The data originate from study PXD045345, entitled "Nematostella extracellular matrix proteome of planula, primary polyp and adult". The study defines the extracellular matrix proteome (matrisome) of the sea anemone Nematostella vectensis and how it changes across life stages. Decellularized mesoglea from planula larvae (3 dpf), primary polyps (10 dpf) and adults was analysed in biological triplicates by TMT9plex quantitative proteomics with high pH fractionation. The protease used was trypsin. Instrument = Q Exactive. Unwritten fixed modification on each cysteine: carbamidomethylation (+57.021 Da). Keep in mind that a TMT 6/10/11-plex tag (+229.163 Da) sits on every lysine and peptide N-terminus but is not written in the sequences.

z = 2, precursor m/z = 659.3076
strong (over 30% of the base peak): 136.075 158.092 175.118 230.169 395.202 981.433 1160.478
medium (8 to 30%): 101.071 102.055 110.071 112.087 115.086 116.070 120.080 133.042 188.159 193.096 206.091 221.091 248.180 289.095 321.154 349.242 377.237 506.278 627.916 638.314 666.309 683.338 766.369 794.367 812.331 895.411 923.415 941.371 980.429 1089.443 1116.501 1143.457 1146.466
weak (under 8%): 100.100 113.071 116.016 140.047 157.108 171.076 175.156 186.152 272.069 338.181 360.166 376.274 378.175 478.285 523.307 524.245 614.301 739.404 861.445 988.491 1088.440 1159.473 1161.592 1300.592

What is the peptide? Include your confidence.
#1 FECQEGYR 99%

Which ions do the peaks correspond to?
imm. Q 101.071, imm. E 102.055, imm. R-NH3 112.087, imm. F 120.080, imm. C(cam) 133.042, imm. Y 136.075, y1-H2O 157.108, y1-NH3 158.092, y1 175.118, internal GY-CO 193.096, internal GY 221.091, tag ion 230.169, internal CQ 289.095, y2-NH3 321.154, y2 338.181, a1 349.242, b1 377.237, y3-NH3 378.175, y3 395.202, a2 478.285, b2 506.278, y4 524.245, a3 638.314, b3 666.309, a4 766.369, b4 794.367, y6 812.331, a5 895.411, b5 923.415, y7 941.371, b6 980.429

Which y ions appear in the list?
y1, y2, y3, y4, y6 and y7.

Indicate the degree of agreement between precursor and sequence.
m/z (calc) = 659.3084; error = -1.2 ppm.

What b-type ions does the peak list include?
b1, b2, b3, b4, b5 and b6.

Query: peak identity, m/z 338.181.
m/z 338.181 is y2: the last 2 residues (YR), charge 1+.